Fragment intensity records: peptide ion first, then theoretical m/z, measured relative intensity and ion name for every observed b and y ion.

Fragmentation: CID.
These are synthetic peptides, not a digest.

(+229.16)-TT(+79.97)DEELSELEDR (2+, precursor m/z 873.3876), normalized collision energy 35
> 1234.543[999] = y10+
> 1119.516[649] = y9+
> 627.259[340] = b3+
> 748.347[290] = y6+
> 990.474[250] = y8+
> 532.273[220] = y4+
> 756.301[200] = b4+
> 1571.656[180] = b11+
> 861.431[170] = y7+
> 885.344[150] = b5+
> 661.315[140] = y5+
> 998.428[140] = b6+
> 512.232[130] = b2+
> 1456.629[120] = b10+
> 331.218[100] = b1+
> 290.146[90] = y2+
> 1214.503[90] = b8+
> 560.262[80] = y9++
> 1327.587[60] = b9+
> 419.188[40] = y3+
> 374.677[30] = y6++
> 431.219[30] = y7++
> 708.282[30] = y11++
> 617.775[10] = y10++
> 1085.460[10] = b7+
> 1415.557[10] = y11+

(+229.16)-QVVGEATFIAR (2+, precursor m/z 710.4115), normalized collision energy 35
> 678.393[999] = y6+
> 963.526[959] = y9+
> 1062.594[959] = y10+
> 864.457[849] = y8+
> 358.229[779] = b1+
> 457.297[689] = b2+
> 556.366[519] = b3+
> 742.430[470] = b5+
> 1245.704[300] = b10+
> 914.514[280] = b7+
> 1174.667[210] = b9+
> 359.240[200] = y3+
> 1061.583[200] = b8+
> 813.467[190] = b6+
> 613.387[170] = b4+
> 807.436[120] = y7+
> 607.356[100] = y5+
> 506.309[90] = y4+
> 246.156[20] = y2+
> 432.732[20] = y8++
> 531.801[20] = y10++
> 339.700[10] = y6++

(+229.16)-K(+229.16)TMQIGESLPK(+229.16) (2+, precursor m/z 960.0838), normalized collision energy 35
> 473.328[999] = y2+
> 1446.839[759] = b9+
> 1246.723[300] = b7+
> 1333.755[280] = b8+
> 859.509[260] = y6+
> 1060.659[230] = b5+
> 673.445[200] = y4+
> 587.428[170] = b1+
> 1332.740[160] = y10+
> 667.381[140] = b8++
> 376.276[130] = y1+
> 947.575[120] = b4+
> 723.923[100] = b9++
> 586.413[70] = y3+
> 623.865[70] = b7++
> 972.593[70] = y7+
> 819.516[60] = b3+
> 1231.692[60] = y9+
> 559.344[50] = b6++
> 688.476[50] = b2+
> 1100.651[50] = y8+
> 1117.680[50] = b6+
> 530.833[30] = b5++
> 772.450[30] = b10++
> 802.487[20] = y5+
> 1543.892[20] = b10+

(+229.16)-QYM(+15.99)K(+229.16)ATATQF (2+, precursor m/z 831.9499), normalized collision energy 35
> 749.410[999] = b9++
> 685.381[480] = b8++
> 653.339[370] = y9++
> 567.277[240] = y5+
> 634.857[200] = b7++
> 358.229[140] = b1+
> 1305.671[130] = y9+
> 599.339[110] = b6++
> 521.292[90] = b2+
> 995.572[90] = y7+
> 1369.755[80] = b8+
> 548.815[70] = b5++
> 1096.623[60] = b5+
> 1268.707[60] = b7+
> 668.328[40] = b3+
> 1025.585[40] = b4+
> 1142.608[40] = y8+
> 1197.670[40] = b6+
> 395.193[20] = y3+
> 294.145[10] = y2+

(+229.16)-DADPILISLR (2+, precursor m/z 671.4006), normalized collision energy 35
> 811.540[999] = y7+
> 531.261[859] = b3+
> 854.482[90] = b6+
> 741.398[80] = b5+
> 345.197[60] = b1+
> 967.566[60] = b7+
> 997.604[50] = y9+
> 416.234[30] = b2+
> 926.567[30] = y8+
> 357.747[20] = y6++
> 375.235[20] = y3+
> 628.314[20] = b4+
> 1054.598[20] = b8+
> 488.319[10] = y4+
> 601.403[10] = y5+
> 1167.682[10] = b9+

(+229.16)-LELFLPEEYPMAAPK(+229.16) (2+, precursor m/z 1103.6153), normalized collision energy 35
> 845.533[999] = b5+
> 1361.697[969] = y10+
> 732.449[599] = b4+
> 473.328[519] = y2+
> 1363.735[350] = b9+
> 843.496[310] = y6+
> 1734.934[260] = y13+
> 585.381[230] = b3+
> 1733.902[200] = b13+
> 472.297[180] = b2+
> 1200.671[180] = b8+
> 1474.781[170] = y11+
> 1006.559[160] = y7+
> 544.366[100] = y3+
> 1071.629[100] = b7+
> 1662.865[90] = b12+
> 1621.850[80] = y12+
> 1135.602[70] = y8+
> 376.276[50] = y1+
> 615.403[50] = y4+
> 343.254[30] = b1+
> 746.443[20] = y5+
> 1264.645[20] = y9+
> 1591.828[20] = b11+
> 942.586[10] = b6+
> 1863.976[10] = y14+

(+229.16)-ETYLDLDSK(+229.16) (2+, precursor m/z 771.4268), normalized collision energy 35
> 463.308[999] = y2+
> 1079.546[909] = b7+
> 851.435[699] = b5+
> 691.419[559] = y4+
> 1183.641[190] = y8+
> 806.446[180] = y5+
> 736.408[160] = b4+
> 623.324[140] = b3+
> 919.530[130] = y6+
> 1082.593[130] = y7+
> 359.213[100] = b1+
> 460.260[90] = b2+
> 578.335[90] = y3+
> 964.519[80] = b6+
> 376.276[50] = y1+
> 1166.578[40] = b8+

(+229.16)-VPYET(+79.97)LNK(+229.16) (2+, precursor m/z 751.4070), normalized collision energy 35
> 329.239[999] = b1+
> 1173.575[959] = y7+
> 603.403[679] = y3+
> 376.276[599] = y1+
> 718.397[539] = b4+
> 1076.523[480] = y6+
> 426.291[390] = b2+
> 1126.538[230] = b7+
> 490.319[220] = y2+
> 538.765[220] = y6++
> 587.291[200] = y7++
> 589.355[110] = b3+
> 899.411[90] = b5+
> 784.417[80] = y4+
> 913.459[50] = y5+
> 457.233[20] = y5++
> 1012.495[20] = b6+

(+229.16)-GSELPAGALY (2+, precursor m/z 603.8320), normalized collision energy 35
> 912.499[999] = b8+
> 616.350[388] = b4+
> 591.314[361] = y6+
> 295.165[305] = y2+
> 784.440[83] = b6+
> 503.266[55] = b3+
> 841.462[55] = b7+
> 1025.583[55] = b9+
> 423.224[28] = y4+